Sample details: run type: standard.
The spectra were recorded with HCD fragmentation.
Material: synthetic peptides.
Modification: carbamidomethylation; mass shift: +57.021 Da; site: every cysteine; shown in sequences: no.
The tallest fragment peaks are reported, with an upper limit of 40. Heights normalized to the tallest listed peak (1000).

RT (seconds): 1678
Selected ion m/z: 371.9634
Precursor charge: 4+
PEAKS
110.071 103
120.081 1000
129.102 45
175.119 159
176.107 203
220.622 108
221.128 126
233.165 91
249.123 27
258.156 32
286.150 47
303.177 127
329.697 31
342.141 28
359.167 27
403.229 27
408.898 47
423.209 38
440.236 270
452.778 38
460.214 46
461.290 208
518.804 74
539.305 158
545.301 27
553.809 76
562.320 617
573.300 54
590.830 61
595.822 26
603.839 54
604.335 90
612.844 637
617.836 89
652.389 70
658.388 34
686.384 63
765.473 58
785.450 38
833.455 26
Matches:
#1 IFTSDRLLVHQR 99%
PTMs: none; Theoretical neutral mass: 1483.8259 Da; Neutral mass: 1483.824 Da; Residues whose order the peaks leave open: none
Labelled peaks: 175.119 = y1 +R, 303.177 = y2 +Q, 440.236 = y3 +H, 220.622 = y3^2, 539.305 = y4 +V, 652.389 = y5 +L, 765.473 = y6 +L, 461.290 = y7^2 +R, 518.804 = y8^2 +D, 562.320 = y9^2 +S, 612.844 = y10^2 +T, 408.898 = y10^3, 686.384 = y11^2 +F, 833.455 = b7, 286.150 = y2-NH3, 423.209 = y3-NH3, 452.778 = y7-NH3^2, 553.809 = y9-NH3^2, 603.839 = y10-H2O^2, 604.335 = y10-NH3^2, 233.165 = a2, 221.128 = FT-CO internal, 249.123 = FT internal, 359.167 = SDR internal, 460.214 = TSDR internal, 110.071 = immonium H, 120.081 = immonium F